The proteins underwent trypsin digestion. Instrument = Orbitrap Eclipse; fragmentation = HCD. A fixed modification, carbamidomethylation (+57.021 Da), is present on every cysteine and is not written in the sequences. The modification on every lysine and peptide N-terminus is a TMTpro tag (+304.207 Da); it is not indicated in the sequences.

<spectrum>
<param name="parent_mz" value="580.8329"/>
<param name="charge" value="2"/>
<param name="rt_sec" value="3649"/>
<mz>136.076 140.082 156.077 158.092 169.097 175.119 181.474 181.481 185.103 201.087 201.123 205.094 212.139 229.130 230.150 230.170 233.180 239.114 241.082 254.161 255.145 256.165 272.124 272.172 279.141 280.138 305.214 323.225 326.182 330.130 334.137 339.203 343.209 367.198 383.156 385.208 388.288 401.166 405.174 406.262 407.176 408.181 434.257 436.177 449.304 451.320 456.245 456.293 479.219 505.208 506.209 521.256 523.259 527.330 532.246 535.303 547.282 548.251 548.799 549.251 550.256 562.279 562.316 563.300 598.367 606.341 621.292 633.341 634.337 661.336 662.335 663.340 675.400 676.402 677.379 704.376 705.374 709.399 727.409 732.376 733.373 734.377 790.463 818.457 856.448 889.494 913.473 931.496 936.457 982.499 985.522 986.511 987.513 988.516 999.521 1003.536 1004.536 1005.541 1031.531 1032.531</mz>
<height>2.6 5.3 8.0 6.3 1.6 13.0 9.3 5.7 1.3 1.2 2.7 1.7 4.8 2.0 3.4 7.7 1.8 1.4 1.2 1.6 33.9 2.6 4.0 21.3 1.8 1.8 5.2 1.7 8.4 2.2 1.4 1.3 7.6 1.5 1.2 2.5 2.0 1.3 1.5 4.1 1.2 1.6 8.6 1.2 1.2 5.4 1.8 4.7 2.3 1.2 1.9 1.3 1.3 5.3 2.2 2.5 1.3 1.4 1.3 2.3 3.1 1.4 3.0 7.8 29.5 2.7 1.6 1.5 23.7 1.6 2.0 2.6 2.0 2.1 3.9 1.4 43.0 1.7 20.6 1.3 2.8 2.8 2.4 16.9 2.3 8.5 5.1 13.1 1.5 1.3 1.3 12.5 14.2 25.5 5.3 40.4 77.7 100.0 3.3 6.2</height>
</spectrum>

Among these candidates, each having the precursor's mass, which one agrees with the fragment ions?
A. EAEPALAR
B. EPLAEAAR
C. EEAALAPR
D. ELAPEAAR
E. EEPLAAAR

It's C: EEAALAPR.

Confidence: 99%
Fragment matches:
y1	175.119
y2	272.172
y3	343.209
y4	456.293
y5	527.330
y6	598.367
y7	727.409
b1	434.257
b2	563.300
b3	634.337
b4	705.374
b5	818.457
b6	889.494
y1-17	158.092
y2-18	254.161
y2-17	255.145
y3-17	326.182
y7-18	709.399
a1	406.262
a2	535.303
a3	606.341
a4	677.379
a5	790.463
int(AAL)	256.165
int(EAA)	272.124
int(EAAL)	385.208
cleaved tag	305.214